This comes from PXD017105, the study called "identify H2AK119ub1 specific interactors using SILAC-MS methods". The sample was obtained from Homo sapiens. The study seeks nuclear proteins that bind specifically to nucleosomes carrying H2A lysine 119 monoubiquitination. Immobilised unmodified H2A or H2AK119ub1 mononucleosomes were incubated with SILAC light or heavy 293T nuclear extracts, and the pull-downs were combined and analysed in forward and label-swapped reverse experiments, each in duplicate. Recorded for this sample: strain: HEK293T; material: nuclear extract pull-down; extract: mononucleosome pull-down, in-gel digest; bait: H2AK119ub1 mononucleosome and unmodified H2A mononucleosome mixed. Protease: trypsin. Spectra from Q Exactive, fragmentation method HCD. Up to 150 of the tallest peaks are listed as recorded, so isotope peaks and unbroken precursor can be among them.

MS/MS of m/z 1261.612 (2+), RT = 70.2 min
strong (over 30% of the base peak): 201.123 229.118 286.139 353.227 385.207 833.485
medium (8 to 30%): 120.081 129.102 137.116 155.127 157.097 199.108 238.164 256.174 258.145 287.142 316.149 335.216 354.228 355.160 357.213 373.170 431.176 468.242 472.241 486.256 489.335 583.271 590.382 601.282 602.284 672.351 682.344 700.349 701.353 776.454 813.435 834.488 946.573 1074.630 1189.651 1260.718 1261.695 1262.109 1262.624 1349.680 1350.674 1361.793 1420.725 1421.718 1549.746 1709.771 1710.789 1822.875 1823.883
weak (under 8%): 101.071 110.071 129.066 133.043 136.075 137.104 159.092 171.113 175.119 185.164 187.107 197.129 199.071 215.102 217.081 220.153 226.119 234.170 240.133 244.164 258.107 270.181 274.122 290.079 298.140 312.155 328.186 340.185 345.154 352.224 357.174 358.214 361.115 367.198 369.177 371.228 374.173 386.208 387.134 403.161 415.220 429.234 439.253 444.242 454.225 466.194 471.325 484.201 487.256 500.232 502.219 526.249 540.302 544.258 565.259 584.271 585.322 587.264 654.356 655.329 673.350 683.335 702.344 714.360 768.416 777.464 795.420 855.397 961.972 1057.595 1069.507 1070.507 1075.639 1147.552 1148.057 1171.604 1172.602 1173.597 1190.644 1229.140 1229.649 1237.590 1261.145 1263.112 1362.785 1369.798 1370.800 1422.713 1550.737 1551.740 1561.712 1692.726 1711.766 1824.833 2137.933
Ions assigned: 101.071 = imm. Q; 129.102 = internal-GV-28; 133.043 = imm. C(cam); 137.116 = y1-18; 155.127 = y1; 157.097 = internal-GV; 159.092 = imm. W; 171.113 = internal-LG; 187.107 = internal-DV-28; 199.071 = internal-TD-18; 199.108 = internal-PT; 201.123 = a2; 215.102 = internal-DV; 217.081 = internal-TD; 229.118 = b2; 234.170 = internal-K(+8)P; 238.164 = y2-18; 256.174 = y2; 258.145 = a3; 270.181 = internal-LGV; 274.122 = internal-LC(cam); 286.139 = b3; 287.142 = b3 isotope; 290.079 = internal-C(cam)E; 298.140 = internal-VTD-18; 316.149 = internal-VTD; 328.186 = internal-DVL; 335.216 = y3-18; 345.154 = internal-GWT; 353.227 = y3; 354.228 = y3 isotope; 357.174 = internal-DQL; 357.213 = a4; 358.214 = a4 isotope; 361.115 = internal-C(cam)EA; 367.198 = b4-18; 371.228 = internal-LGVT; 373.170 = internal-GVTD; 374.173 = internal-GVTD isotope; 385.207 = b4; 386.208 = b4 isotope; 403.161 = internal-LC(cam)E; 415.220 = internal-VTDV; 429.234 = internal-TDVL; 468.242 = b5-18; 471.325 = y4-18; 486.256 = b5; 487.256 = b5 isotope; 489.335 = y4; 583.271 = b6-18; 584.271 = b6-18 isotope; 590.382 = y5; 601.282 = b6; 602.284 = b6 isotope; 672.351 = a7; 673.350 = a7 isotope; 682.344 = b7-18; 700.349 = b7; 701.353 = b7 isotope; 702.344 = y12-17^2+; 776.454 = y6; 777.464 = y6 isotope; 795.420 = b8-18; 813.435 = b8; 833.485 = y7; 834.488 = y7 isotope; 855.397 = y14^2+; 946.573 = y8; 1057.595 = y9-17; 1069.507 = y18^2+; 1074.630 = y9; 1075.639 = y9 isotope; 1147.552 = y20^2+; 1148.057 = y20^2+ isotope; 1189.651 = y10; 1190.644 = y10 isotope; 1349.680 = y11; 1350.674 = y11 isotope; 1420.725 = y12; 1421.718 = y12 isotope; 1422.713 = y12 2nd isotope; 1549.746 = y13; 1550.737 = y13 isotope; 1551.740 = y13 2nd isotope; 1709.771 = y14; 1710.789 = y14 isotope; 1822.875 = y15; 1823.883 = y15 isotope
Ranking:
1. DLGVTDVLC(cam)EAC(cam)DQLGWTK(+8)PTK(+8) (confidence 0.99)
PTMs: carbamidomethylation on C9, carbamidomethylation on C12, a heavy SILAC label on K19 and a heavy SILAC label on K22
Chemical formula: C95[13C]12H172N24[15N]4O37S2
Cleavages seen: 20 of 21
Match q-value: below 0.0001
Source protein: Probable ATP-dependent RNA helicase DDX47 (DDX47, Q9H0S4)
Precursor neutral mass: 2521.209 Da
Order not fixed by the main ion series: D1-L2